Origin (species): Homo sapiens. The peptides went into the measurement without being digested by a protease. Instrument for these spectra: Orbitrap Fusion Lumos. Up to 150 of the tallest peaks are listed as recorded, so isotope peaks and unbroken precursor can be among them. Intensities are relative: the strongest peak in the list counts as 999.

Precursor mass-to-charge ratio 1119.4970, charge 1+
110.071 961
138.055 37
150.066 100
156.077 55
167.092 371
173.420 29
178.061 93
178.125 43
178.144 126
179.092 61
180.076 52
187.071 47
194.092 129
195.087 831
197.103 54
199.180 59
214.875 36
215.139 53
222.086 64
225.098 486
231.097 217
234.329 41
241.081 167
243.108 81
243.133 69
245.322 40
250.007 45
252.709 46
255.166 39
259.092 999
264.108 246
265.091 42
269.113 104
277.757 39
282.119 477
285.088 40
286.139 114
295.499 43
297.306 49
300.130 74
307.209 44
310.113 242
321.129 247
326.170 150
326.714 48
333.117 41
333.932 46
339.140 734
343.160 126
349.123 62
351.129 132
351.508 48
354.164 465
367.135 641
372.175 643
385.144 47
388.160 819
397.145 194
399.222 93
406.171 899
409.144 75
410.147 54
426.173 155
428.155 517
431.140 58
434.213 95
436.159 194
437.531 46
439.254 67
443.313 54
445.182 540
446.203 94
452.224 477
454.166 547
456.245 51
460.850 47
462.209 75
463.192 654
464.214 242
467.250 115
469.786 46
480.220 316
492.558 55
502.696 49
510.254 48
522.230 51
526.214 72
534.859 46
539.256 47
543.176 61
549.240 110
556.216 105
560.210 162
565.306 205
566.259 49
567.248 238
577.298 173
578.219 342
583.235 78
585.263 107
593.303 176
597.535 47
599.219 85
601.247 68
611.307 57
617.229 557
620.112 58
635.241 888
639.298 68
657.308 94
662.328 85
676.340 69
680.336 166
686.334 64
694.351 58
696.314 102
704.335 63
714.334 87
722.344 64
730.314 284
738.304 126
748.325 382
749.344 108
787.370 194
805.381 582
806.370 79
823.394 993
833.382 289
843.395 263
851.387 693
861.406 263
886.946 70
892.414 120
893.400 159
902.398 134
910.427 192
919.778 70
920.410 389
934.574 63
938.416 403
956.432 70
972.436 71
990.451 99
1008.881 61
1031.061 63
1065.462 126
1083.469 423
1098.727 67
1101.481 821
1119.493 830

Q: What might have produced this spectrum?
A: EELLGDGHSY
Certainty: 0.99

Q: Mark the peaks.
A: 110.07 = H immonium; 231.10 = a2; 259.09 = b2; 264.11 = int GHS-H2O; 269.11 = y2; 282.12 = int GHS; 286.14 = int LGD; 310.11 = int DGH; 343.16 = int LGDG; 367.14 = int GDGH; 372.18 = b3; 388.16 = y3-H2O; 397.15 = int DGHS; 399.22 = int LLGD; 406.17 = y3; 445.18 = y4-H2O; 463.19 = y4; 560.21 = y5-H2O; 578.22 = y5; 617.23 = y6-H2O; 635.24 = y6; 639.30 = b6-H2O; 657.31 = b6; 686.33 = a7; 696.31 = b7-H2O; 714.33 = b7; 730.31 = y7-H2O; 748.33 = y7; 823.39 = a8; 833.38 = b8-H2O; 843.40 = y8-H2O; 851.39 = b8; 861.41 = y8; 910.43 = a9; 920.41 = b9-H2O; 938.42 = b9; 972.44 = y9-H2O; 990.45 = y9; 1101.48 = prec-H2O; 1119.49 = prec